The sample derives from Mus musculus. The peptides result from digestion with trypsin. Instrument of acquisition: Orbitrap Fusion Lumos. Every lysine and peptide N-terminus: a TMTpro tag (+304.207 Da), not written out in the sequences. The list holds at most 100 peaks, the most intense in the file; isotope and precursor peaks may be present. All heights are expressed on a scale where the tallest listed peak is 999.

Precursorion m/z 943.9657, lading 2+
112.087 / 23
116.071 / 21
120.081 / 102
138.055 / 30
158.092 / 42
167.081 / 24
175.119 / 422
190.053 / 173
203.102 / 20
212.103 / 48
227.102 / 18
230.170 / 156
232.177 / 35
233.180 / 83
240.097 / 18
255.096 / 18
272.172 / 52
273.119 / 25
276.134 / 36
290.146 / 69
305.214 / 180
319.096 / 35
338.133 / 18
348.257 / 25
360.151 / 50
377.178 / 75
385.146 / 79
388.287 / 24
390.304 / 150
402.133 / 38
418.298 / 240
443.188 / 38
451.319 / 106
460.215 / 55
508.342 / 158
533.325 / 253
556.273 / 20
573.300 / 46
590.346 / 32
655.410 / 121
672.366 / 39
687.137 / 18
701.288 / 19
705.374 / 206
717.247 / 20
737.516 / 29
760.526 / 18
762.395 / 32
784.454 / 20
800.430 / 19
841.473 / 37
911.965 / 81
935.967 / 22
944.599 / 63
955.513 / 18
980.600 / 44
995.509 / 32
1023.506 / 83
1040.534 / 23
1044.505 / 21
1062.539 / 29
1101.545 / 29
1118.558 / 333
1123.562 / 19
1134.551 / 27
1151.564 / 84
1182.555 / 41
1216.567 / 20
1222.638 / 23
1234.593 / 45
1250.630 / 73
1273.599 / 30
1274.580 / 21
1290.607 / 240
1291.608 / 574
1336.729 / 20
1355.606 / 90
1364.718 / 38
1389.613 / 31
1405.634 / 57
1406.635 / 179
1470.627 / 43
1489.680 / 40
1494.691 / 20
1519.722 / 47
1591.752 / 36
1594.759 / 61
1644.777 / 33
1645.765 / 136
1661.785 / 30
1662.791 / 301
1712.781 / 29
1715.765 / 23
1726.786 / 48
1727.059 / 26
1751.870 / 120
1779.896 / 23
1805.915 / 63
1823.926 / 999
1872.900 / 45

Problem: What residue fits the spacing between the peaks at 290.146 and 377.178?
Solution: It works out to 87.032, which fits serine (S) (residue mass 87.032).

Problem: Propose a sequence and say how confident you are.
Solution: IDGN[Deamidated]GNFQVLM[Oxidation]SDR (confidence 99%)

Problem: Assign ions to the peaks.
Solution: y1 = 175.119, y10-CH4SO = 1118.558, b2 = 533.325, y12-CH4SO = 1290.607, b1 = 418.298, b4 = 705.374, whole tag = 305.214, a1 = 390.304, imm. F = 120.081, b8 = 1151.564, b7 = 1023.506, precursor-CH4SO²⁺ = 911.965, y3 = 377.178, b9 = 1250.630, y2 = 290.146, y13-CH4SO = 1405.634, y4-CH4SO = 460.215, y3-NH3 = 360.151, y5-CH4SO = 573.300, y1-NH3 = 158.092, y10 = 1182.555, y6-CH4SO = 672.366, a7 = 995.509, b3 = 590.346, b5 = 762.395, y2-NH3 = 273.119, imm. R-NH3 = 112.087, a9 = 1222.638, a8 = 1123.562, y7-CH4SO = 800.430

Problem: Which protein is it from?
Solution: von Willebrand factor (Vwf, Q8CIZ8), residues 140 to 153.

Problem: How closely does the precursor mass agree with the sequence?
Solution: Theory gives m/z 943.9655; the error is then +0.2 ppm.